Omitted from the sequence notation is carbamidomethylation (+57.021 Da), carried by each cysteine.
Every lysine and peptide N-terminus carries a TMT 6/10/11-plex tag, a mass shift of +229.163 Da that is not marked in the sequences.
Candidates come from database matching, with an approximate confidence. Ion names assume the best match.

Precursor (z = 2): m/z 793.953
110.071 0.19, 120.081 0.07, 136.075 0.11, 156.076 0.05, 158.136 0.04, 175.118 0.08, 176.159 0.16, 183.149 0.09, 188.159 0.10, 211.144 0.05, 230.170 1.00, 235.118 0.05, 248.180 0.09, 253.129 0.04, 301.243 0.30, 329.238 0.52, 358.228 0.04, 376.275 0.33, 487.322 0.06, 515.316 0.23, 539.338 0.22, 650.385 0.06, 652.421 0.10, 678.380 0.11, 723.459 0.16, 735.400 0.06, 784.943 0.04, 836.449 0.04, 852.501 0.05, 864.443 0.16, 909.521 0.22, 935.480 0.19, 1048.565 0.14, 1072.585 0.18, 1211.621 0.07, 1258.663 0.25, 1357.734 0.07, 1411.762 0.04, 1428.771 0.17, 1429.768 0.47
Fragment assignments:
376.28: y1 +K
539.34: y2 +Y
652.42: y3 +L
723.46: y4 +A
852.50: y5 +E
909.52: y6 +G
1072.59: y7 +Y
1258.66: y8 +W
329.24: b1 +V
515.32: b2 +W
678.38: b3 +Y
735.40: b4 +G
864.44: b5 +E
935.48: b6 +A
1048.57: b7 +L
1211.62: b8 +Y
301.24: a1
487.32: a2
650.39: a3
836.45: a5
784.94: parent-H2O^2+
136.08: immonium Y
230.17: tag ion
Proposed sequence: VWYGEALYK
Reliability: 99%
PTMs: only the fixed ones
Formula: C72[13C]8H117N13[15N]2O18
Bonds covered: 8 of 8
Source protein: Uncharacterized protein (NEMVEDRAFT_v1g208719, A7S971)
Measured neutral mass: 1585.891 Da
Stretches of unproven order: none

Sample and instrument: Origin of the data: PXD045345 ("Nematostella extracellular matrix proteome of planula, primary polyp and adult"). Sampled organism(s): Nematostella vectensis. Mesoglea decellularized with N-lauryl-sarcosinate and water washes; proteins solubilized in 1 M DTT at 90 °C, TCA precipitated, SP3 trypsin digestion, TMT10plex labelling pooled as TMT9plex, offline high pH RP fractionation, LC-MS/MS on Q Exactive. Recorded for this sample: material: decellularized mesoglea (extracellular matrix). Protein cleavage by trypsin. Instrument for these spectra: Q Exactive.